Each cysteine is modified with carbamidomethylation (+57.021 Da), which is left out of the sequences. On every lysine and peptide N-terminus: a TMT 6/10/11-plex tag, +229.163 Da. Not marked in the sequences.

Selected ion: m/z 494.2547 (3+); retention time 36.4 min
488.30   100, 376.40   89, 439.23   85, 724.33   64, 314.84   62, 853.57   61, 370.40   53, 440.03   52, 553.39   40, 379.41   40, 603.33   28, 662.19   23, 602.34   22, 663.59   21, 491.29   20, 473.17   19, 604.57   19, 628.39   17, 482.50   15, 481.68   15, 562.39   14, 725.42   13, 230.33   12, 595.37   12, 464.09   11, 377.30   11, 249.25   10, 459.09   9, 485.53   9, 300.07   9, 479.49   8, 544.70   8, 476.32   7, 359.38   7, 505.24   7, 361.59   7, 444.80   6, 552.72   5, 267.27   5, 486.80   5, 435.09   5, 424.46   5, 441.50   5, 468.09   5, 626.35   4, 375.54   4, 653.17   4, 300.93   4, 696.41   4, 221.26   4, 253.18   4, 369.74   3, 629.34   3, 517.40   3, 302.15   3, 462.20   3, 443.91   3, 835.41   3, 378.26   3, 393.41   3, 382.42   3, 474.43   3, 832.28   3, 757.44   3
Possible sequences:
1) YAMEEHDK	0.99
Modifications: only the fixed ones; Monoisotopic mass: 1479.7434 Da; Mass error: -0.7 ppm; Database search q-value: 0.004; Protein: Protein unc-13 homolog A (Unc13a, Q4KUS2); Precursor neutral mass: 1479.742 Da
Explained peaks:
314.84: y3(2+)
376.40: y1
377.30: y1 M+1
379.41: y4(2+)
443.91: y5(2+)
488.30: precursor-18(3+)
491.29: y2
553.39: b7(2+)
595.37: b3
628.39: y3
629.34: y3 M+1
724.33: b4
725.42: b4 M+1
757.44: y4
835.41: b5-18

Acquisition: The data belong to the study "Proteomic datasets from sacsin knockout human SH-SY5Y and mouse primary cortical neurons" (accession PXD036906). Taxonomy: Mus musculus. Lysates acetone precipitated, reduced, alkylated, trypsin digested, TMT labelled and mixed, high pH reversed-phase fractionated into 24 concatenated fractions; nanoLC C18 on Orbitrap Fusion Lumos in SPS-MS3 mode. The sample was digested using trypsin. MS/MS fragmentation: CID. Expect fragment mass errors of up to 0.5 m/z.